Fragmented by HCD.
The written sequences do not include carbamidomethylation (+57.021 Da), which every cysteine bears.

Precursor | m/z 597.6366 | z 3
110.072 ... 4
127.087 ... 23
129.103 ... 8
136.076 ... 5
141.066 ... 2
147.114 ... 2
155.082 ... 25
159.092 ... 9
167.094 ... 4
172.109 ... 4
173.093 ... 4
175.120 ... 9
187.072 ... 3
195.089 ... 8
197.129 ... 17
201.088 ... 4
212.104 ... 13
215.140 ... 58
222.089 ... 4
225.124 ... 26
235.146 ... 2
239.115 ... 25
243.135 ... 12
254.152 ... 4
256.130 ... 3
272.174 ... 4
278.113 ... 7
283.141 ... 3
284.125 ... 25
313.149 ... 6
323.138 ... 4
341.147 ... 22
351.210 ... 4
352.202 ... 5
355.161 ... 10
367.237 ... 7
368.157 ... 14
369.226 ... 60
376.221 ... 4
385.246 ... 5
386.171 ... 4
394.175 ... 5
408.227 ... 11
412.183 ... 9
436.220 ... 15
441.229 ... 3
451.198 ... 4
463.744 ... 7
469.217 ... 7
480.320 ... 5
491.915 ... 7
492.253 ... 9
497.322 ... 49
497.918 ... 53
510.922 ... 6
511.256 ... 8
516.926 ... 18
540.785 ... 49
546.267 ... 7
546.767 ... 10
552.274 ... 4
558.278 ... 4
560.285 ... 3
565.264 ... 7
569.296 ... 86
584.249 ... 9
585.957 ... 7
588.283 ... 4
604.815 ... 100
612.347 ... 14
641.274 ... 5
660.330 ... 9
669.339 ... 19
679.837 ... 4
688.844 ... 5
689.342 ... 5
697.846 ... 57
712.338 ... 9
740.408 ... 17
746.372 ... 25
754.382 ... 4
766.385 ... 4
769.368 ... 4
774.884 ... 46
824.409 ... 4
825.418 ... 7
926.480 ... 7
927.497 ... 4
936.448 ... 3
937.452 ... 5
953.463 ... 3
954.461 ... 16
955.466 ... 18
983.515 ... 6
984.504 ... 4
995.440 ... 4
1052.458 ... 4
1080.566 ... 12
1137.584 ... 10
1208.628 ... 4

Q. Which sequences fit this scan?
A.
* ELGPGEAGPGWQDKPPR 0.99

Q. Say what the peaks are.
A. 127.087 -> internal GP-CO | 155.082 -> internal GP | 159.092 -> Imm-W | 173.093 -> internal EA-CO | 175.120 -> y_1 | 187.072 -> internal GE | 201.088 -> internal EA | 212.104 -> internal GPG | 215.140 -> a_2 | 225.124 -> b_2-H2O | 243.135 -> b_2 | 272.174 -> y_2 | 283.141 -> internal AGPG | 284.125 -> internal PGE | 341.147 -> internal GPGE | 352.202 -> y_3-NH3 | 355.161 -> internal PGEA | 369.226 -> y_3 | 412.183 -> internal PGEAG | 436.220 -> b_5-H2O | 463.744 -> y_7²⁺ | 492.253 -> y_8²⁺ | 497.322 -> y_4 | 497.918 -> y_14³⁺ | 516.926 -> y_15³⁺ | 540.785 -> y_9²⁺ | 560.285 -> y_10-H2O²⁺ | 565.264 -> b_6-H2O | 569.296 -> y_10²⁺ | 584.249 -> internal PGWQD | 604.815 -> y_11²⁺ | 612.347 -> y_5 | 660.330 -> y_12-H2O²⁺ | 669.339 -> y_12²⁺ | 688.844 -> y_13-H2O²⁺ | 689.342 -> y_13-H2O²⁺ iso1 | 697.846 -> y_13²⁺ | 740.408 -> y_6 | 746.372 -> y_14²⁺ | 774.884 -> y_15²⁺ | 926.480 -> y_7 | 983.515 -> y_8 | 1080.566 -> y_9 | 1137.584 -> y_10 | 1208.628 -> y_11